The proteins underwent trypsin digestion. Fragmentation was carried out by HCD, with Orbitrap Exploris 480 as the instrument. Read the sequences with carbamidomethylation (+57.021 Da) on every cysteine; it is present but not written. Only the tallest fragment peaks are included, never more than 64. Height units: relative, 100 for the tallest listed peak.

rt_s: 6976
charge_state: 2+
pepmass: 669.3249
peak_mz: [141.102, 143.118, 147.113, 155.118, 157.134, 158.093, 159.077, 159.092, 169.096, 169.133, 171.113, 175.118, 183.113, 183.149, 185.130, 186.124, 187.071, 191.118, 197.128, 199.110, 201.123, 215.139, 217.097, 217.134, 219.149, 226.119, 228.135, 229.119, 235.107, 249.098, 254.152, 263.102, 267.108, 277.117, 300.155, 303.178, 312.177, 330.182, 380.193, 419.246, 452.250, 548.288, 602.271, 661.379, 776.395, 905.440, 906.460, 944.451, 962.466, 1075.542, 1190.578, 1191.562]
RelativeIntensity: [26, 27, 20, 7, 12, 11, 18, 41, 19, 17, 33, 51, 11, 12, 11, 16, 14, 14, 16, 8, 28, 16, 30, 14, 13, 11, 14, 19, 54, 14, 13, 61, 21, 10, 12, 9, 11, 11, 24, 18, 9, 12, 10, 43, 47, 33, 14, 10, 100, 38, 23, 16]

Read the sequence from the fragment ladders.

The neutral mass calculated from the precursor m/z 669.3249 and charge 2+ is 1336.635 Da.

Here is the y series, read from the C-terminus and starting from water plus a proton (19.018):
y1 175.118: +156.100 = R
y3 419.246: +244.128 = a gap that fits F + P, or L/I + M (order open)
y4 548.288: +129.042 = E
y5 661.379: +113.091 = L/I
y6 776.395: +115.016 = D
y7 905.440: +129.045 = E
y8 962.466: +57.026 = G
y9 1075.542: +113.076 = L/I
y10 1190.578: +115.036 = D
Gap between the last y ion and the whole peptide (MH+): 147.06 = F

What the steps support is FDLGEDLE{244.128}R; they leave the rest open. L = Leu or Ile.

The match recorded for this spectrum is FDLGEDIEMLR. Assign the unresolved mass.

The gap of 244.128 is ML, calculated 244.125.
Total: 1336.633 Da calculated, 1336.635 Da from the precursor.

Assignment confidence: firm
Labelled peaks:
y8	962.466
b2	263.102
a2	235.107
y1	175.118
y6	776.395
y5	661.379
y9	1075.542
y7	905.440
LG internal	171.113
DL-CO internal	201.123
LG-CO internal	143.118
y6-NH3 2+	380.193
y10	1190.578
DL internal	229.119
y3	419.246
GE-CO internal	159.077
GE internal	187.071
y4	548.288
LGE internal	300.155
y1-NH3	158.093
y8-H2O	944.451